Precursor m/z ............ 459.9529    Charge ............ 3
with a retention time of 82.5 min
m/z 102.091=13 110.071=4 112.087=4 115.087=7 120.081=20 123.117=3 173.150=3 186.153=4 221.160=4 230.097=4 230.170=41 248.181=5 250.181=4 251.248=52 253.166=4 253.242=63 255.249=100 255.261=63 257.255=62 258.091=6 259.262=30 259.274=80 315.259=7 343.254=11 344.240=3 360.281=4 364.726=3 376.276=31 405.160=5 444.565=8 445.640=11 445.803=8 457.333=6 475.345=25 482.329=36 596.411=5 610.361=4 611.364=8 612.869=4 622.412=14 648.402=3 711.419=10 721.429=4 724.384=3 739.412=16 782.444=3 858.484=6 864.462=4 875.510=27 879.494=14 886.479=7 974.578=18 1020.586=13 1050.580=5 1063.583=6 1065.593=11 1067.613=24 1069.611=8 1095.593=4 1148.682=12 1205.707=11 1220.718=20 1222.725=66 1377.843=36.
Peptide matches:
1) [+229.1629]-LRPC[+57.0215]FVK[+229.1629]: 0.99
Modifications: a TMT 6/10/11-plex tag on the N-terminus, carbamidomethylation on C4 and a TMT 6/10/11-plex tag on K7
Molecular formula: C58[13C]8H110N14[15N]2O13S
Calculated monoisotopic mass: 1376.8368 Da
Precursor mass error: +0.0 ppm
Explained intensity: 26%
Cleavages seen: 6 of 6
Precursor neutral mass: 1376.837 Da
Residues the ladder does not order: none
What each peak is:
m/z 102.091=13(n/a) 110.071=4(n/a) 112.087=4(R-NH3 immonium) 115.087=7(n/a) 120.081=20(F immonium) 123.117=3(n/a) 173.150=3(n/a) 186.153=4(n/a) 221.160=4(n/a) 230.097=4(n/a) 230.170=41(intact tag) 248.181=5(n/a) 250.181=4(b2++) 251.248=52(n/a) 253.166=4(n/a) 253.242=63(n/a) 255.249=100(n/a) 255.261=63(n/a) 257.255=62(n/a) 258.091=6(n/a) 259.262=30(n/a) 259.274=80(n/a) 315.259=7(a1+) 343.254=11(b1+) 344.240=3(n/a) 360.281=4(n/a) 364.726=3(n/a) 376.276=31(y1+) 405.160=5(n/a) 444.565=8(n/a) 445.640=11(n/a) 445.803=8(n/a) 457.333=6(y2-H2O+) 475.345=25(y2+) 482.329=36(b2-NH3+) 596.411=5(b3+) 610.361=4(n/a) 611.364=8(n/a) 612.869=4(n/a) 622.412=14(y3+) 648.402=3(n/a) 711.419=10(n/a) 721.429=4(n/a) 724.384=3(n/a) 739.412=16(b4-NH3+) 782.444=3(y4+) 858.484=6(n/a) 864.462=4(n/a) 875.510=27(n/a) 879.494=14(y5+) 886.479=7(b5-NH3+) 974.578=18(n/a) 1020.586=13(n/a) 1050.580=5(n/a) 1063.583=6(n/a) 1065.593=11(n/a) 1067.613=24(n/a) 1069.611=8(n/a) 1095.593=4(n/a) 1148.682=12(n/a) 1205.707=11(n/a) 1220.718=20(n/a) 1222.725=66(n/a) 1377.843=36(parent+).

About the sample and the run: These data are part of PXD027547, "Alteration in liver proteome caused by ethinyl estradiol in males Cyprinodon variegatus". Origin (species): Cyprinodon variegatus. Sample conditions: run type: fraction series; material: liver; sex: male; TMT mix: 5 ethinyl estradiol 100 ng/L pools and 5 solvent control (DMSO) pools; time: 7 days exposure. enzyme=trypsin. Run on LTQ Orbitrap Elite.